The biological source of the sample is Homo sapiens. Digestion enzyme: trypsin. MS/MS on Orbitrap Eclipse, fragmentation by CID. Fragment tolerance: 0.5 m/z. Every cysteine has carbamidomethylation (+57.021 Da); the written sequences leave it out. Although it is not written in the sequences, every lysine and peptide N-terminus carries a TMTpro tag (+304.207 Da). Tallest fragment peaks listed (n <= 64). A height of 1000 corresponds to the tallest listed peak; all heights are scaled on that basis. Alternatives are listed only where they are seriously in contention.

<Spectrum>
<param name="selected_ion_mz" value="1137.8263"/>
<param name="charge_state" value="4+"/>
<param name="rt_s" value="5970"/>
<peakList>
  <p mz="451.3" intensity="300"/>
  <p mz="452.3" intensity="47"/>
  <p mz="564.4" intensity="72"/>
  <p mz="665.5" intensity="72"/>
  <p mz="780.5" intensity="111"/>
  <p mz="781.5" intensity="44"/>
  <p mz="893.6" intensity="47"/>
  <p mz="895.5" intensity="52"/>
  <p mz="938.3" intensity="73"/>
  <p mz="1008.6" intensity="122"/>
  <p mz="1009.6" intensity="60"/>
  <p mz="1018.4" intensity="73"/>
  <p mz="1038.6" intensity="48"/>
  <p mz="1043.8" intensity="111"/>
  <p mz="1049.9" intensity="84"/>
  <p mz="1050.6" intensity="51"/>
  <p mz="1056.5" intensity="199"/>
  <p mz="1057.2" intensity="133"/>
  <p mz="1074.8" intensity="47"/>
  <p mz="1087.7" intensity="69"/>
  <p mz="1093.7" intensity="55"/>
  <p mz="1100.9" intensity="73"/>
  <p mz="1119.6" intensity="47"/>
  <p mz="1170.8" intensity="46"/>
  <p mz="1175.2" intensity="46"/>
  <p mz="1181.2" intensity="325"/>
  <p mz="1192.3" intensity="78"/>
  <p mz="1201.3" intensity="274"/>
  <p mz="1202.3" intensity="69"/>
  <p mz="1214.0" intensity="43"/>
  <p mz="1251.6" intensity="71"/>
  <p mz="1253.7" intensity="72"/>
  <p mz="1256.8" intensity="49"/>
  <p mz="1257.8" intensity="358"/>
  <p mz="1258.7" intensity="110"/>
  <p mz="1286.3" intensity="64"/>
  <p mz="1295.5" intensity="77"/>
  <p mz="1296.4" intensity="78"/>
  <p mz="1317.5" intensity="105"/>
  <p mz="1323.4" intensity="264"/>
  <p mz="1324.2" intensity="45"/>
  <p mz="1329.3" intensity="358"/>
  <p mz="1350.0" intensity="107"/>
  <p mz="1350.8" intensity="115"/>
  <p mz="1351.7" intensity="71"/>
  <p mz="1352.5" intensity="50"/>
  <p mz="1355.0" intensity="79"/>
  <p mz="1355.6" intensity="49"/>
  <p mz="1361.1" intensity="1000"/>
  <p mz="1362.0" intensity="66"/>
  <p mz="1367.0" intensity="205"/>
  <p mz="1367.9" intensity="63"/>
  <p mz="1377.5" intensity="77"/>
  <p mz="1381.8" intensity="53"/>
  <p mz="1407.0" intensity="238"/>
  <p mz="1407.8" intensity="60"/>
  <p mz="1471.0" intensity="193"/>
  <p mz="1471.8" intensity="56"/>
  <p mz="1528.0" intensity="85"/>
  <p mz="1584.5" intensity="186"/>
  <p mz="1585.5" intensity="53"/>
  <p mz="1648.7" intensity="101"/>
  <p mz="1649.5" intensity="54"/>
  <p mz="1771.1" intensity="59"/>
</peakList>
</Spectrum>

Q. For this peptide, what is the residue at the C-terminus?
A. K, lysine.

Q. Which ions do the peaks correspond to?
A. 451.3: y(1) +K, 564.4: y(2) +I, 665.5: y(3) +T, 780.5: y(4) +D, 893.6: y(5) +L, 1008.6: y(6) +D, 1253.7: y(8) +NM, 1381.8: y(9) +Q, 1018.4: y(15)(2+), 1074.8: y(16)(2+) +L, 1043.8: b(12)(2+), 1201.3: b(15)(2+) +DSI, 1257.8: b(16)(2+) +L, 1286.3: b(17)(2+) +G, 1350.0: b(18)(2+) +Q, 1407.0: b(19)(2+) +I, 1471.0: b(20)(2+) +Q, 1528.0: b(21)(2+) +N, 1584.5: b(22)(2+) +L, 1648.7: b(23)(2+) +Q, 1771.1: b(25)(2+) +NM, 1192.3: b(15)-H2O(2+), 452.3: y(1) 13C, 781.5: y(4) 13C, 1009.6: y(6) 13C

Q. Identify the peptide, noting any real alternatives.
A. MVDEDQEEEEDKDSILGQIQNLQNMDLDTIK
Assignment confidence: near certain

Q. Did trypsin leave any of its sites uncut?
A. Total missed: 1 (after K12).